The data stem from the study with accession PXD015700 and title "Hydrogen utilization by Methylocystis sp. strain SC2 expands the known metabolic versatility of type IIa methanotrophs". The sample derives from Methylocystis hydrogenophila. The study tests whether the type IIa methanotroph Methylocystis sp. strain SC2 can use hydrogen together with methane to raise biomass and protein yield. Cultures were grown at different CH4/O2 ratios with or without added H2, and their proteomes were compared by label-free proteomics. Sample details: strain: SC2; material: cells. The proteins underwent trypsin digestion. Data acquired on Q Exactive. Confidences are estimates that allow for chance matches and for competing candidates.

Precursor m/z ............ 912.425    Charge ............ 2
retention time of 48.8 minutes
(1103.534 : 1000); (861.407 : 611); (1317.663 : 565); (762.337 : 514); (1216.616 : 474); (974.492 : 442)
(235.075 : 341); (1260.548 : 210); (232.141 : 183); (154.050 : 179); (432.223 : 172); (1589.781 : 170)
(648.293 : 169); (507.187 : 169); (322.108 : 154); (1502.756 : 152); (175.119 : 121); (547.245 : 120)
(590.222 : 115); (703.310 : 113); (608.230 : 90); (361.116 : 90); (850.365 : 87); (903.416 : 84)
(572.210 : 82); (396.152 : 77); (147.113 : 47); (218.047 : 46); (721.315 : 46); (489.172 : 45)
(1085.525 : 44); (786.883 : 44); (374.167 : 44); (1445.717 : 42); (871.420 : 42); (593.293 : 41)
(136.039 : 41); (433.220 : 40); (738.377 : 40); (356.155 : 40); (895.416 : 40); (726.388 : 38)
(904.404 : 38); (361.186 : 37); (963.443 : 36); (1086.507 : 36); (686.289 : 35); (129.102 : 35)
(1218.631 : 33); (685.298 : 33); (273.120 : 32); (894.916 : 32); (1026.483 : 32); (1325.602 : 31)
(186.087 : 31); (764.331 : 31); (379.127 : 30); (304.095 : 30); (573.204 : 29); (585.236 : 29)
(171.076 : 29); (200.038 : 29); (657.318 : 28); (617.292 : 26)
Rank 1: SM(+15.99)SGQTIEIVNTDAEGR - 99%
Chemical formula: C72H122N22O31S | Calculated mass: 1822.8367 Da | Protein match: Probable cytosol aminopeptidase (pepA, A0ABX6EDY8) | Residues whose order the peaks leave open: S1-M2
Identified fragments:
y10: 1103.534
y8: 861.407
y12: 1317.663
y7: 762.337
y11: 1216.616
y9: 974.492
b2: 235.075
y2: 232.141
y4: 432.223
y15: 1589.781
y6: 648.293
b5: 507.187
b3: 322.108
y14: 1502.756
y1: 175.119
y5: 547.245
b6-H2O: 590.222
b7-H2O: 703.310
b6: 608.230
b4-H2O: 361.116
b8: 850.365
prec-H2O^2: 903.416
b7: 721.315
b5-H2O: 489.172
y10-H2O: 1085.525
y15-NH3^2: 786.883
int. SGQT: 374.167
y13: 1445.717
y3: 361.186
b9: 963.443
y10-NH3: 1086.507
int. SGQ: 273.120
int. GQ: 186.087
b4: 379.127
b3-H2O: 304.095
b2-CH4SO: 171.076
b7-CH4SO: 657.318